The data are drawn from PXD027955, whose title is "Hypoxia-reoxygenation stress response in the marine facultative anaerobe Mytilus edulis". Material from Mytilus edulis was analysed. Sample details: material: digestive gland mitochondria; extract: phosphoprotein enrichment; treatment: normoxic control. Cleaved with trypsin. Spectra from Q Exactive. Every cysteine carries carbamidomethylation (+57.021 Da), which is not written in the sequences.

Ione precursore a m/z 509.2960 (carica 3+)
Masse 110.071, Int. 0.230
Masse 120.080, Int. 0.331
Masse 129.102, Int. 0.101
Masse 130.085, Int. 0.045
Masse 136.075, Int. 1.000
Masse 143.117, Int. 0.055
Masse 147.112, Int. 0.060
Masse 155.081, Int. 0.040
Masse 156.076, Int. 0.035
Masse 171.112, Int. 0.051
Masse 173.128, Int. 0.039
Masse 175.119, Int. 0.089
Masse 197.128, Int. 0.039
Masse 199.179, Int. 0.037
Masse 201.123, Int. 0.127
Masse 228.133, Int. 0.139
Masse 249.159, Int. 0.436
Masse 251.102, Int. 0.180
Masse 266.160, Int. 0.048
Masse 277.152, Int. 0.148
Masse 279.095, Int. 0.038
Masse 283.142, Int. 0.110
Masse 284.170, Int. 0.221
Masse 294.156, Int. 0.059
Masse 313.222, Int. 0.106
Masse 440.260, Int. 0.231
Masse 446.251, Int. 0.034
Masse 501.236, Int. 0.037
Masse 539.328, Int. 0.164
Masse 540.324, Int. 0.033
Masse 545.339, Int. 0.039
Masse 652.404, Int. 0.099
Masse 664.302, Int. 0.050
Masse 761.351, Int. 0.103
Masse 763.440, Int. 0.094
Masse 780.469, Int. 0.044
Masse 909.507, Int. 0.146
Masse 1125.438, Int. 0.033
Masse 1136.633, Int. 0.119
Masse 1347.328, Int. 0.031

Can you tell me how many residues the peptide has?
14 residues long.

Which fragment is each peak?
mz,ion
147.112,y1
284.170,y2
440.260,y4
539.328,y5
652.404,y6
780.469,y7
909.507,y8
1136.633,y11
277.152,b2
129.102,y1-H2O
130.085,y1-NH3
266.160,y2-H2O
763.440,y7-NH3
446.251,y8-H2O++
249.159,a2
143.117,int LG-CO
171.112,int LG
228.133,int LGG
294.156,int GVH
110.071,imm(H)
136.075,imm(Y)

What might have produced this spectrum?
YLLGGLEQLVGVHK
Probability: 0.99

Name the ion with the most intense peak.
The peak at m/z 136.075 is assigned to imm(Y), which represents the immonium ion of tyrosine.

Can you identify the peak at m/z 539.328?
The ion observed at m/z 539.328 is y5. It represents the last 5 residues (VGVHK), charge 1+.